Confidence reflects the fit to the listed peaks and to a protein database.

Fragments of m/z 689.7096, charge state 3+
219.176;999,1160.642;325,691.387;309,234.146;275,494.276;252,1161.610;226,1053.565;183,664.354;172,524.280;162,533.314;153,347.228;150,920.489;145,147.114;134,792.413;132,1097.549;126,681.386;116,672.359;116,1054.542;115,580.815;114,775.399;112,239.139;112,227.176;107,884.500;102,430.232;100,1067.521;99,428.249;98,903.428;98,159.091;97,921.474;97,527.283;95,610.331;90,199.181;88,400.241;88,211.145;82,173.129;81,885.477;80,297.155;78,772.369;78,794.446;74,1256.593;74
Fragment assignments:
147.11  y1 +K
234.15  y2 +S
347.23  y3 +I
533.31  y4 +W
664.35  y5 +M
792.41  y6 +Q
1067.52  y8 +FQ
920.49  y16 2+
428.25  b5
903.43  y7-NH3
297.16  b4-H2O
681.39  b8-H2O
159.09  imm. W
Putative peptide: IGGSILASLSTFQQMWISK (99%)
PTMs: none
Elemental formula: C94H151N23O27S
Theoretical neutral mass: 2066.0870 Da
Precursor mass error: +9.6 ppm
Explained intensity: 28%
Bonds covered: 9 of 18
Precursor neutral mass: 2066.107 Da
Stretches of unproven order: I1-G3, S4-I5, L6-T11, F12-Q13

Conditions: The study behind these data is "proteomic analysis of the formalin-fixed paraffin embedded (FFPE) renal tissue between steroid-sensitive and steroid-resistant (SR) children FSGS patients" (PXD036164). Origin (species): Homo sapiens. Pediatric focal segmental glomerulosclerosis patients were compared by steroid response to find proteins and pathways linked to steroid resistance. Formalin-fixed paraffin-embedded renal biopsies from steroid-sensitive and steroid-resistant patients were profiled by label-free LC-MS/MS proteomics. The peptides come from proteins digested with trypsin. Acquisition details: instrument Q Exactive HF, fragmentation HCD.